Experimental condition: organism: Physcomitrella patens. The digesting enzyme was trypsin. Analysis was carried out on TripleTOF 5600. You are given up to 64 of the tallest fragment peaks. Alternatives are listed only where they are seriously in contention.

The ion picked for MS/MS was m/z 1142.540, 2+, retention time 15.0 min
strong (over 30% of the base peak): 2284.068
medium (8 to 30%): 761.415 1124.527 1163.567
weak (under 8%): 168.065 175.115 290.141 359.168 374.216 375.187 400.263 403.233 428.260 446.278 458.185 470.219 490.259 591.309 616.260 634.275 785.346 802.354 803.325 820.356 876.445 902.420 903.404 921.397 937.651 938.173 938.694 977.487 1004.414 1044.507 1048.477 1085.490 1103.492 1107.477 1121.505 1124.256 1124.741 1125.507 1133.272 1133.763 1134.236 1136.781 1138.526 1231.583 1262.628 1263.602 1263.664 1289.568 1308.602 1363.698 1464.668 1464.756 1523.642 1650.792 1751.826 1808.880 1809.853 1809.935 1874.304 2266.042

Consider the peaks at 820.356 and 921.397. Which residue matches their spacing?
The step is 101.041; threonine (T) has residue mass 101.048 and matches it.

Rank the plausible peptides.
#1 AESSTGTWTTVWTDGLTSLDR | 0.99

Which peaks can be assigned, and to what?
175.115 (y1) | 290.141 (y2) | 403.233 (y3) | 490.259 (y4) | 591.309 (y5) | 761.415 (y7) | 876.445 (y8) | 977.487 (y9) | 1163.567 (y10) | 1262.628 (y11) | 1363.698 (y12) | 1464.756 (y13) | 1650.792 (y14) | 1751.826 (y15) | 1808.880 (y16) | 634.275 (b7) | 820.356 (b8) | 921.397 (b9) | 1121.505 (b11) | 1523.642 (b14) | 458.185 (b5-H2O) | 616.260 (b7-H2O) | 1004.414 (b10-H2O) | 1103.492 (b11-H2O) | 1289.568 (b12-H2O) | 2284.068 (p)

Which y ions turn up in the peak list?
y1, y2, y3, y4, y5, y7, y8, y9, y10, y11, y12, y13, y14, y15 and y16.

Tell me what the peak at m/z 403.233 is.
Ion: y3. m/z: 403.233. Corresponds to the last 3 residues (LDR), charge 1+.